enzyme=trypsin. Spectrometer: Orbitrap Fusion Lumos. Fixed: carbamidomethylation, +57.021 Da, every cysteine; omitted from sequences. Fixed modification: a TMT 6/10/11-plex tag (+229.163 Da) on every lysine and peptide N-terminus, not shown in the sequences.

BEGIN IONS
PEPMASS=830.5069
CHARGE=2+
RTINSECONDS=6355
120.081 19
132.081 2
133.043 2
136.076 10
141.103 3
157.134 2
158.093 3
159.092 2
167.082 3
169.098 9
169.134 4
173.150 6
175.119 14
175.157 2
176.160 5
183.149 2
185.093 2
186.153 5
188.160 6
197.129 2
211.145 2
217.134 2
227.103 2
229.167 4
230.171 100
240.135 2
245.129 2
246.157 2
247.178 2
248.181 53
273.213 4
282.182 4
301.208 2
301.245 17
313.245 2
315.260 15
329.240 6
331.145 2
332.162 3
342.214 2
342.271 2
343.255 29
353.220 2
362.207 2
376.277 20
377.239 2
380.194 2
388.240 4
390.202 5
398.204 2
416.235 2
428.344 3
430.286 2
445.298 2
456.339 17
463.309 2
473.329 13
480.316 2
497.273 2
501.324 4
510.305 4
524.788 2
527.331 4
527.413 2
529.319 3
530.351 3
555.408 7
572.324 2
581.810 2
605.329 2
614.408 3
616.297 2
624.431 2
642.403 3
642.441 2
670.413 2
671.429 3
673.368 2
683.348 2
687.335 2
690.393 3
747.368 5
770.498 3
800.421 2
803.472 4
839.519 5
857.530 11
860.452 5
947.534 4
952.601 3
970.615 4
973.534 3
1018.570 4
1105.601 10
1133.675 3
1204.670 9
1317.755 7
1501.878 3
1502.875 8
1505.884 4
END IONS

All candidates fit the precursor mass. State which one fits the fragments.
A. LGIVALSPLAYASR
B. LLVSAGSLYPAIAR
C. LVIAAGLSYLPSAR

LLVSAGSLYPAIAR (B). Number of matched b and y ions: 4 for A, 18 for B and 6 for C.

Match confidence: 0.99
Interpreted peaks:
m/z 175.12: y1
m/z 246.16: y2
m/z 527.33: y5
m/z 690.39: y6
m/z 803.47: y7
m/z 947.53: y9
m/z 1018.57: y10
m/z 1105.60: y11
m/z 1204.67: y12
m/z 1317.76: y13
m/z 343.26: b1
m/z 456.34: b2
m/z 555.41: b3
m/z 642.44: b4
m/z 770.50: b6
m/z 857.53: b7
m/z 970.62: b8
m/z 1133.68: b9
m/z 158.09: y1-NH3
m/z 342.21: y3-NH3
m/z 510.31: y5-NH3
m/z 673.37: y6-NH3
m/z 624.43: b4-H2O
m/z 839.52: b7-H2O
m/z 952.60: b8-H2O
m/z 315.26: a1
m/z 428.34: a2
m/z 527.41: a3
m/z 282.18: int PAI
m/z 332.16: int YPA
m/z 353.22: int PAIA
m/z 136.08: immonium Y
m/z 230.17: cleaved tag